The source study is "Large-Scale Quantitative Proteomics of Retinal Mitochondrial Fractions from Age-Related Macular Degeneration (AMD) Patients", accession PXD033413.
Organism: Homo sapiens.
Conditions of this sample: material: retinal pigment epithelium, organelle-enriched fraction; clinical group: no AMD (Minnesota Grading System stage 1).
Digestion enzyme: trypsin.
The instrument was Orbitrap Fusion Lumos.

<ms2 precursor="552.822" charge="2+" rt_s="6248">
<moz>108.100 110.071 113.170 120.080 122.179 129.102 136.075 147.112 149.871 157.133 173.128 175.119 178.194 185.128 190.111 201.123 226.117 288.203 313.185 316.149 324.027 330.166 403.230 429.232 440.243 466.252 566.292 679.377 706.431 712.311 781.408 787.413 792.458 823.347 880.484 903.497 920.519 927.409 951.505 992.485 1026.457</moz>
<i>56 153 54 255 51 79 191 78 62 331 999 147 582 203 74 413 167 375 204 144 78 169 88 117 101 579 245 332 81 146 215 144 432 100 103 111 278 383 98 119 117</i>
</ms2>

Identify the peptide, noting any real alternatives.
- ALQLLYDLR (prob. 0.99)

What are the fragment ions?
m/z 175.119: y1
m/z 288.203: y2
m/z 403.230: y3
m/z 566.292: y4
m/z 679.377: y5
m/z 792.458: y6
m/z 920.519: y7
m/z 185.128: b2
m/z 313.185: b3
m/z 903.497: y7-NH3
m/z 157.133: a2
m/z 136.075: immonium Y

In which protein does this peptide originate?
Conserved oligomeric Golgi complex subunit 1 (COG1, Q8WTW3), residues 806 to 814.

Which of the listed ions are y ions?
y1, y2, y3, y4, y5, y6 and y7.

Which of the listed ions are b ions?
b2 and b3.